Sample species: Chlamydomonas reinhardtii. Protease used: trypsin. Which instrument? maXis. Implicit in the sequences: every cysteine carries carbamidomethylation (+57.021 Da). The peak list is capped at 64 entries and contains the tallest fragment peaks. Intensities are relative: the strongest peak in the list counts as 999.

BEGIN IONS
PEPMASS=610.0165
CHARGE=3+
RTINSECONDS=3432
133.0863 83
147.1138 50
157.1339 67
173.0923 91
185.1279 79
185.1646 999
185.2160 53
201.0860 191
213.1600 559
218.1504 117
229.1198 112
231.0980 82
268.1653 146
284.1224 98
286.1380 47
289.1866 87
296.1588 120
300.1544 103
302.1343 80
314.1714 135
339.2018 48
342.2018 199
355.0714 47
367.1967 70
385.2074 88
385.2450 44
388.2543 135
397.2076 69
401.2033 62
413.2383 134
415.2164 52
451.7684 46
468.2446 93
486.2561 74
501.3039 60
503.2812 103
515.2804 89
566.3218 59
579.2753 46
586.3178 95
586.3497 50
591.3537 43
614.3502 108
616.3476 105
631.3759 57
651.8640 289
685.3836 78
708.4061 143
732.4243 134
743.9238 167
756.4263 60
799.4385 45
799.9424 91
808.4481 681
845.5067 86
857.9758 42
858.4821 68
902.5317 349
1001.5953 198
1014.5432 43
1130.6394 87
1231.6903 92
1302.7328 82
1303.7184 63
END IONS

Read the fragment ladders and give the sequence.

A neutral mass of 1827.028 Da follows from the precursor at m/z 610.0165 with charge 3+.

Start at 19.018 (water plus a proton) and follow the y series from the C-terminus:
y1 147.1138: +128.0960 = K
y2 218.1504: +71.0366 = A
y3 289.1866: +71.0362 = A
y4 388.2543: +99.0677 = V
y5 503.2812: +115.0269 = D
y6 631.3759: +128.0947 = K
y7 732.4243: +101.0484 = T
y8 845.5067: +113.0824 = L/I
y9 902.5317: +57.0250 = G
y10 1001.5953: +99.0636 = V
y11 1130.6394: +129.0441 = E
y12 1231.6903: +101.0509 = T
y13 1302.7328: +71.0425 = A
Beyond the last y ion, up to the whole peptide (MH+): 525.30 = a gap of unknown composition

The b ions, taken from the N-terminus, build up from a proton (1.007):
b2 213.1600: +212.1527 = a gap, perhaps L/I + V
b3 342.2018: +129.0418 = E
b4 413.2383: +71.0365 = A

Joining the ladders at b 413.2383 and y 1302.7328: 113.07 = L/I

Reading, N- to C-terminus: [212.1527 Da]EALATEVGLTKDVAAK (unresolved stretches are given as masses). Any L could be I.

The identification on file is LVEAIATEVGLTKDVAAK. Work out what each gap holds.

Gap 212.1527 -> LV (212.152)
Total: 1827.035 Da calculated, 1827.028 Da from the precursor.

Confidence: very high
Explained peaks: 147.1138 = y1; 218.1504 = y2; 289.1866 = y3; 388.2543 = y4; 503.2812 = y5; 631.3759 = y6; 732.4243 = y7; 845.5067 = y8; 902.5317 = y9; 451.7684 = y9 2+; 1001.5953 = y10; 501.3039 = y10 2+; 1130.6394 = y11; 1231.6903 = y12; 616.3476 = y12 2+; 1302.7328 = y13; 651.8640 = y13 2+; 708.4061 = y14 2+; 743.9238 = y15 2+; 808.4481 = y16 2+; 857.9758 = y17 2+; 213.1600 = b2; 342.2018 = b3; 413.2383 = b4; 486.2561 = y5-NH3; 614.3502 = y6-NH3; 799.4385 = y16-H2O 2+; 799.9424 = y16-NH3 2+; 185.1646 = a2; 385.2450 = a4; 157.1339 = int. AI-CO; 173.0923 = int. AT; 185.1279 = int. AI; 201.0860 = int. EA; 229.1198 = int. VE; 231.0980 = int. TE; 284.1224 = int. ATE-H2O; 286.1380 = int. EVG; 296.1588 = int. EAI-H2O; 300.1544 = int. VEA; 302.1343 = int. ATE; 314.1714 = int. EAI; 385.2074 = int. EAIA; 401.2033 = int. ATEV; 415.2164 = int. IATE; 858.4821 = y17 2+ iso1